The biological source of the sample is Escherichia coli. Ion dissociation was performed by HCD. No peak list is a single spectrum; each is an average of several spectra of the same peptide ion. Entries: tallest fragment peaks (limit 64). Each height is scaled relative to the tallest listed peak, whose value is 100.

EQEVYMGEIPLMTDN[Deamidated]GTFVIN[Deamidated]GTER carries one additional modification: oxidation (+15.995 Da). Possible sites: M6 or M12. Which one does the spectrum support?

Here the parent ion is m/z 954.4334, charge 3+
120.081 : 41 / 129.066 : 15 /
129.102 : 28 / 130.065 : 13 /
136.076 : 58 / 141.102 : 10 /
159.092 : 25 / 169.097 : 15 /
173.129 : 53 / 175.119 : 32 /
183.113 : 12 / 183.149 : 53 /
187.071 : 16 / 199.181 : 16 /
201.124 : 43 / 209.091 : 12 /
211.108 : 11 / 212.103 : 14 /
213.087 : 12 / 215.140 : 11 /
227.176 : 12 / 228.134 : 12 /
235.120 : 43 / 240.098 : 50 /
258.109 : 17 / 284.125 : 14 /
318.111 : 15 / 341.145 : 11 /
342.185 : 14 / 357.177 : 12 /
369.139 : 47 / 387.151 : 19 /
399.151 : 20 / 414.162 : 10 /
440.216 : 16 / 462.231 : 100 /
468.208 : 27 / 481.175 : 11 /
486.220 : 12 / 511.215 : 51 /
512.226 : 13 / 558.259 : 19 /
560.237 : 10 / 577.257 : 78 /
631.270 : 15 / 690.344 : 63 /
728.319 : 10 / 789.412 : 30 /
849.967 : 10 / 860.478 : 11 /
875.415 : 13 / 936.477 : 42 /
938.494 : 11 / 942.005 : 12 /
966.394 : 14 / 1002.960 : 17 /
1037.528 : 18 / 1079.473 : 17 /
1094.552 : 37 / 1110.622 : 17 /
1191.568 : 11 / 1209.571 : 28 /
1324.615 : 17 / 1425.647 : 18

For b8 at 966.394 and b9 at 1079.473, M12 gives a match and placement on M6 gives none. Modification site M12, peptide EQEVYMGEIPLM[Oxidation]TDN[Deamidated]GTFVIN[Deamidated]GTER.

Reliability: very high, 98%
Fragment assignments:
462.231 → y4
577.257 → y5
690.344 → y6
136.076 → immonium Y
240.098 → b2-H2O
369.139 → b3-H2O
936.477 → y8
120.081 → immonium F
1094.552 → y10
175.119 → y1
789.412 → y7
1209.571 → y11
468.208 → b4-H2O
387.151 → b3
1037.528 → y9
1425.647 → y13
1324.615 → y12
1079.473 → b9
258.109 → b2
187.071 → GE internal
631.270 → b5-H2O
318.111 → MGE internal
966.394 → b8
357.177 → QEV internal
486.220 → b4
1191.568 → y11-H2O
481.175 → YMGE internal
560.237 → y5-NH3